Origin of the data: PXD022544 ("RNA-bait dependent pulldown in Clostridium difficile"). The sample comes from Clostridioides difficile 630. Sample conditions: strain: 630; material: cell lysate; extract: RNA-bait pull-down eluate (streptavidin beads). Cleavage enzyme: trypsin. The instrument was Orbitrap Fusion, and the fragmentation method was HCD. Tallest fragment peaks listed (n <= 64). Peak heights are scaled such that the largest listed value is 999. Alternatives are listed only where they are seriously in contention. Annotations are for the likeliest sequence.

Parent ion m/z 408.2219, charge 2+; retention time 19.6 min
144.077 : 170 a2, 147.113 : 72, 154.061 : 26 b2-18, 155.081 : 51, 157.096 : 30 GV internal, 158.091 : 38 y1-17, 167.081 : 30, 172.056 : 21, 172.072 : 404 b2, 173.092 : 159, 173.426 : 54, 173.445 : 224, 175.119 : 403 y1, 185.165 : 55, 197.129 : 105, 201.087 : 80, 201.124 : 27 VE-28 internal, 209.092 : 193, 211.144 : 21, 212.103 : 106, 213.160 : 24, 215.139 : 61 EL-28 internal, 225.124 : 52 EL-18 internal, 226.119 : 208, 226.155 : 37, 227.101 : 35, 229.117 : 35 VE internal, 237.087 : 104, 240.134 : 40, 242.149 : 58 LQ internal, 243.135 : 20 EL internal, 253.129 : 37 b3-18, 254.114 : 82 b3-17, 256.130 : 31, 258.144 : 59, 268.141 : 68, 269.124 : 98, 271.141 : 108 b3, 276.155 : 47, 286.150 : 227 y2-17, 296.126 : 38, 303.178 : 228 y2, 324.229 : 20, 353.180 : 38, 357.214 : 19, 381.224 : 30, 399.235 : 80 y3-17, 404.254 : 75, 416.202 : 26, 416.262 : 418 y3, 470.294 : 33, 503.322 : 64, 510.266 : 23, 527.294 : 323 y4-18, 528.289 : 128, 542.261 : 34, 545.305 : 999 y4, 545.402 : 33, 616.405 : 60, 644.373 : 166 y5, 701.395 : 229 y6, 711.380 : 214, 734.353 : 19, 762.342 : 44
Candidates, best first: {"NGVELQR": "confident"}
PTMs: none | Chemical formula: C33H58N12O12 | Error: -0.6 ppm | Matched intensity: 60% | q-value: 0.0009 | Source protein: DNA gyrase subunit B (gyrB, Q18C89) | Position in protein: 561-567 | Organism: Clostridioides difficile | Observed mass: 814.429 Da | Order not fixed by the main ion series: none